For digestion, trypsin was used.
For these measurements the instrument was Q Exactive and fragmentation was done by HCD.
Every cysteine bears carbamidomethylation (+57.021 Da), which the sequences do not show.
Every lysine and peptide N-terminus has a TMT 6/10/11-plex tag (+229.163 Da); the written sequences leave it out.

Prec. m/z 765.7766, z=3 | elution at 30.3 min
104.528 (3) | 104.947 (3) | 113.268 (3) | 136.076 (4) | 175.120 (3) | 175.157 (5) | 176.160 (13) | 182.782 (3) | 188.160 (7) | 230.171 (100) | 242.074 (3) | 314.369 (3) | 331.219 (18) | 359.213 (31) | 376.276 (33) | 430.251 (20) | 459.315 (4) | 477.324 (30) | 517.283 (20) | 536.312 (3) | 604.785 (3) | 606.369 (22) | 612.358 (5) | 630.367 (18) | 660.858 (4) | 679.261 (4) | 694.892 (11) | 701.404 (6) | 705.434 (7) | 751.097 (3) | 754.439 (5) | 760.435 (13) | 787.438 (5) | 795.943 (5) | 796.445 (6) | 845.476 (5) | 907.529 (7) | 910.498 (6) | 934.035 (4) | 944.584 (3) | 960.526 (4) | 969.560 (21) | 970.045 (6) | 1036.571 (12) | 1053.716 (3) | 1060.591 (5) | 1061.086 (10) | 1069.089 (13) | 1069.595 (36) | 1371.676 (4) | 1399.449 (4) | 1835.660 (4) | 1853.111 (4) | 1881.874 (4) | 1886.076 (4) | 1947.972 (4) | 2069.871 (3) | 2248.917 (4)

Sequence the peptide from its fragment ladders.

The precursor appears at m/z 765.7766 with charge 3+; its neutral mass is 2294.308 Da.

y ladder from the C-terminus, baseline water + proton = 19.018:
y1 376.276: +357.258 = K(+229.16)
y2 477.324: +101.048 = T
y3 606.369: +129.045 = E
y4 705.434: +99.065 = V
y6 907.529: +202.095 = maybe A + M, or T + T; order not shown
y7 1036.571: +129.042 = E
MH+ exceeds the last y ion by 1258.74, corresponding to an unassigned stretch

With a proton (1.007) as the starting point, the b ladder from the N-terminus reads:
b1 359.213: +358.206 = E with the terminal +229.16
b2 430.251: +71.038 = A
b3 517.283: +87.032 = S
b4 630.367: +113.084 = L/I
b5 701.404: +71.037 = A

The complement of y 1036.571 lies 558.35 from b 701.404: an unassigned stretch

The steps fix EASLA(558.35 Da)E(202.095 Da)VETK, where a mass stands for residues that they leave open. Each L may be isoleucine.

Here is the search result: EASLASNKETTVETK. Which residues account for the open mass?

558.35: SNK[TMT6plex], 558.333 by calculation
202.095: TT, 202.095 by calculation
Calculated mass 2294.294 Da; observed 2294.308 Da.

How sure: confident
Matched peaks: 230.17 is whole tag; 331.22 is a1; 359.21 is b1; 376.28 is y1; 430.25 is b2; 459.32 is y2-H2O; 477.32 is y2; 517.28 is b3; 606.37 is y3; 612.36 is b4-H2O; 630.37 is b4; 694.89 is b9 2+; 701.40 is b5; 705.43 is y4; 754.44 is y9 2+; 795.94 is b11 2+; 796.45 is b11 2+ 13C; 845.48 is b12 2+; 907.53 is y6; 960.53 is b14 2+; 1036.57 is y7